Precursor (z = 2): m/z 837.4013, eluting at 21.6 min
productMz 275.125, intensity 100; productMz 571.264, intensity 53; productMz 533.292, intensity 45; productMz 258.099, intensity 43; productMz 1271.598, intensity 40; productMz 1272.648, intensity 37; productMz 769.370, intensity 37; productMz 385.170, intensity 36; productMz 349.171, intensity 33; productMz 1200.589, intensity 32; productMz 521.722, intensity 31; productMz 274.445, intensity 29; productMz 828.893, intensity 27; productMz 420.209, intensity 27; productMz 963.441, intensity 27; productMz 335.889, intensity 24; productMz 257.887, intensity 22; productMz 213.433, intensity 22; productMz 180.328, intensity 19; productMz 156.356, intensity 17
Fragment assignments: 275.125 is b2+ | 349.171 is y3+ | 385.170 is b3-H2O+ | 420.209 is y4+ | 521.722 is b9++ | 533.292 is y5+ | 571.264 is b10++ | 828.893 is parent-NH3++ | 1200.589 is y11+ | 1271.598 is y12+
Sequences that fit:
1) HHQASETHNVIASDK: firm
Modified residues: none
Chemical formula: C69H108N24O25
Monoisotopic mass: 1672.7917 Da
Precursor error: -2.2 ppm
Cleavages seen: 7 of 14
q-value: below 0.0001
Order taken from the database: S5-N9, S13-K15

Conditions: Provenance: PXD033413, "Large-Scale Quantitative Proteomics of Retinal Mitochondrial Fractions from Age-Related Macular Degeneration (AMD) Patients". Taxon: Homo sapiens. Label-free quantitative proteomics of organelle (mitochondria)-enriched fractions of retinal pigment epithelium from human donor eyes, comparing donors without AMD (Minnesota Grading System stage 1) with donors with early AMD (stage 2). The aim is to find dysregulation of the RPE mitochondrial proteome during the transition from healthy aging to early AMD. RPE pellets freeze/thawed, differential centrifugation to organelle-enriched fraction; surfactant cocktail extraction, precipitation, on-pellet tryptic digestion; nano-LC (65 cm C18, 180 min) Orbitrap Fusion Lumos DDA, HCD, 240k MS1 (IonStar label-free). The sample: material: retinal pigment epithelium, organelle-enriched fraction; clinical group: no AMD (Minnesota Grading System stage 1). Digestion was done with trypsin. Acquired on Orbitrap Fusion Lumos.